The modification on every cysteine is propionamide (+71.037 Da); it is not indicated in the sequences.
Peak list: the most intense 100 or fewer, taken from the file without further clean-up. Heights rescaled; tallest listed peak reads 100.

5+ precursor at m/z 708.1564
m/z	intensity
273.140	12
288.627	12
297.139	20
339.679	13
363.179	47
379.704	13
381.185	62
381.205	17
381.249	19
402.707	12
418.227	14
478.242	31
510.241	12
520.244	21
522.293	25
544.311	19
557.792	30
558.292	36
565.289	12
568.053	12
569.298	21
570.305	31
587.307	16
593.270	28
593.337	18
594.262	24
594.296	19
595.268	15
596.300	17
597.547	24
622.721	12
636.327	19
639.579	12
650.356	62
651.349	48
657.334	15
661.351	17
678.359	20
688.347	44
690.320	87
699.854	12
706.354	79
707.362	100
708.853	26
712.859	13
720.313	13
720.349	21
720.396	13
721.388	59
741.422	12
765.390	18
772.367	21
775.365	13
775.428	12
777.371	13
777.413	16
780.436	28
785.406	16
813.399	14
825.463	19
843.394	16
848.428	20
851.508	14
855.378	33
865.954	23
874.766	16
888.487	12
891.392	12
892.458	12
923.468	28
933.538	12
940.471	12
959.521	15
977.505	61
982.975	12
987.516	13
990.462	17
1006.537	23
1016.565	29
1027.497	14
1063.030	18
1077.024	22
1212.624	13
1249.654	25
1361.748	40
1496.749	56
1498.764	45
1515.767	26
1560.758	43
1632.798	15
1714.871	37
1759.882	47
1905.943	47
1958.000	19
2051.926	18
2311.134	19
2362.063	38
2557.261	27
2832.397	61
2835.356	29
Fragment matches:
522.293: y4
593.337: y5 +A
650.356: y6 +G
721.388: y7 +A
977.505: y10 +GAQ
557.792: y11^2 +H
1560.758: y14 +M(ox)LW
982.975: y18^2
2051.926: y19 +S
381.185: b3 +DKH
478.242: b4 +P
593.270: b5 +D
297.139: b5^2
706.354: b6 +L
987.516: b9 +PLA
1249.654: b11 +VY
1905.943: b17
772.367: y14-NH3^2
1714.871: y16-CH4SO
2557.261: y24-CH4SO
363.179: b3-H2O
288.627: b5-NH3^2
688.347: b6-H2O
785.406: b7-H2O
678.359: a6
381.249: internal PLAV
544.311: internal PLAVY
558.292: y11^2 isotope
Peptide matches:
  DKHPDLPLAVYHVSGEFAM(ox)LWHGAQAGAFDLK	99%
Formula: C163H238N42O45S
Intensity explained: 37%
Bonds covered: 16 of 31
Protein's organism: Homo sapiens
Precursor neutral mass: 3535.746 Da
Order not shown by the fragments: D1-H3, P7-A9, V10-Y11, H12-V13, G15-F17, M19-W21, G23-Q25, F29-K32

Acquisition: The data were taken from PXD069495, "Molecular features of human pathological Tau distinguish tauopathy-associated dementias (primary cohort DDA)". The biological source of the sample is Homo sapiens. Digestion of the proteins employed trypsin. Instrument used: timsTOF Pro.